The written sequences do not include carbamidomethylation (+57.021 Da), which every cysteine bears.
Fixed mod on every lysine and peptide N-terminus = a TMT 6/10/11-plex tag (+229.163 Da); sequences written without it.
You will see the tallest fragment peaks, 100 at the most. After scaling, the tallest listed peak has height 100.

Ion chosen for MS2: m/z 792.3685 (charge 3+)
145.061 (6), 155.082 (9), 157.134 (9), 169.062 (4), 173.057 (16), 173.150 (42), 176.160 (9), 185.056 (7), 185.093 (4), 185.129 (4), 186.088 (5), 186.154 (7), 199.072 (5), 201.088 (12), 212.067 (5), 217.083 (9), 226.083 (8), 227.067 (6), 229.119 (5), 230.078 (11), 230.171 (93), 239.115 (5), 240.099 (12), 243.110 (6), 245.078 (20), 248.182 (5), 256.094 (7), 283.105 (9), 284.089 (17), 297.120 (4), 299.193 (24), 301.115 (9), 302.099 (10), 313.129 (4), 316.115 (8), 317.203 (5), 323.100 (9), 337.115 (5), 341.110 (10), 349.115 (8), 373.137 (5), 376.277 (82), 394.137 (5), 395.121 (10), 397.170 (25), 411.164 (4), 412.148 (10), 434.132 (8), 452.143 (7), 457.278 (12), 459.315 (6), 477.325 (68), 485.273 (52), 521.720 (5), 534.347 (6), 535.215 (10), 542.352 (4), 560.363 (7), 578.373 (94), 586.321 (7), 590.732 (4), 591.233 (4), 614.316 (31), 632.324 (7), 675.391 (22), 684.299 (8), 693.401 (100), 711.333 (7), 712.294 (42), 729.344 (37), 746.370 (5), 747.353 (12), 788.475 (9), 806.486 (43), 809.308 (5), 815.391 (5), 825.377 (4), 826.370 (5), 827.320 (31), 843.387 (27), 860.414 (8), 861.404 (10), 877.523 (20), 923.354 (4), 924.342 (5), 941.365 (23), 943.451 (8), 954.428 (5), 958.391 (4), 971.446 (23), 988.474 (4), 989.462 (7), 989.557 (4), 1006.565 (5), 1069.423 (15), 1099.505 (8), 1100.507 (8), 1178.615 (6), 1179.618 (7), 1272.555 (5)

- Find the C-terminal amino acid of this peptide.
  Lysine (K).

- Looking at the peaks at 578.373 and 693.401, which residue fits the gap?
  Subtraction gives 115.028, which matches the residue mass of aspartate (D) (115.027).

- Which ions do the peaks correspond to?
  376.277 y1 +K; 477.325 y2 +T; 578.373 y3 +T; 693.401 y4 +D; 806.486 y5 +L; 877.523 y6 +A; 1006.565 y7 +E; 1178.615 y9 +GD; 397.170 b1 +S[Phospho]; 712.294 b3 +WE; 827.320 b4 +D; 941.365 b5 +N; 1069.423 b6 +Q; 459.315 y2-H2O; 560.363 y3-H2O; 675.391 y4-H2O; 788.475 y5-H2O; 485.273 b2-H3PO4; 614.316 b3-H3PO4; 729.344 b4-H3PO4; 809.308 b4-H2O; 843.387 b5-H3PO4; 923.354 b5-H2O; 924.342 b5-NH3; 971.446 b6-H3PO4; 1099.505 b7-H3PO4; 684.299 a3; 145.061 internal GD-CO; 157.134 internal AL-CO; 173.057 internal GD; 185.129 internal AL; 186.088 internal QG; 199.072 internal DT-H2O; 201.088 internal EA; 217.083 internal DT; 227.067 internal ED-H2O; 229.119 internal LD; 230.078 internal DN; 243.110 internal NQ; 245.078 internal ED; 284.089 internal GDE-H2O; 301.115 internal QGD; 302.099 internal GDE; 316.115 internal DEA; 373.137 internal GDEA; 230.171 tag ion; 1100.507 b7-H3PO4 13C; 1179.618 y9 13C

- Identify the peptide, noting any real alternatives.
  1) S[Phospho]WEDNQQGDEALDTTK, confident, 99%